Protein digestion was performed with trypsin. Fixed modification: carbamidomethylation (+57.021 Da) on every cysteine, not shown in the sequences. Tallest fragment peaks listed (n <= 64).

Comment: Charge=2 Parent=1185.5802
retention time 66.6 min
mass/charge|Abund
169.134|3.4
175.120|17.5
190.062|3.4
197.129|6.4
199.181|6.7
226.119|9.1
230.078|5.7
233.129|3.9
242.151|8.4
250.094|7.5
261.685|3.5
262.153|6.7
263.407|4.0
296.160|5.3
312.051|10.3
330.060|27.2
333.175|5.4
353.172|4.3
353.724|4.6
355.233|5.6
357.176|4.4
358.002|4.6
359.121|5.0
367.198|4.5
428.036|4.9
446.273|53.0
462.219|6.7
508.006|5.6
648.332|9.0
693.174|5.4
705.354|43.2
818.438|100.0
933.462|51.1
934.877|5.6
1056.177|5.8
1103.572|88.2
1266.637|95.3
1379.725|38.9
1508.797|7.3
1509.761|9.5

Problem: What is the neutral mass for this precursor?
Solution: The value is 2369.146 Da, the product of (m/z − 1.00728) and 2.

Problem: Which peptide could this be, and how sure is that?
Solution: LLQDDNYEIYGLDIGSDAISR (near certain)

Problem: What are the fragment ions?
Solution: y1+ = 175.12; a2+ = 199.18; internal DN = 230.08; internal LQ = 242.15; y2+ = 262.15; b3+ = 355.23; internal LQD = 357.18; internal QDD = 359.12; y4+ = 446.27; y6+ = 648.33; y7+ = 705.35; y8+ = 818.44; y9+ = 933.46; y11+ = 1103.57; y12+ = 1266.64; y13+ = 1379.73

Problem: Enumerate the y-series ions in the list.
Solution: y1, y2, y4, y6, y7, y8, y9, y11, y12 and y13.

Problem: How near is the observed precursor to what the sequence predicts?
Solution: The m/z should be 1185.5766 in theory, so the error is +3.0 ppm.

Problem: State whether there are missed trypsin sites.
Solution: No missed cleavages.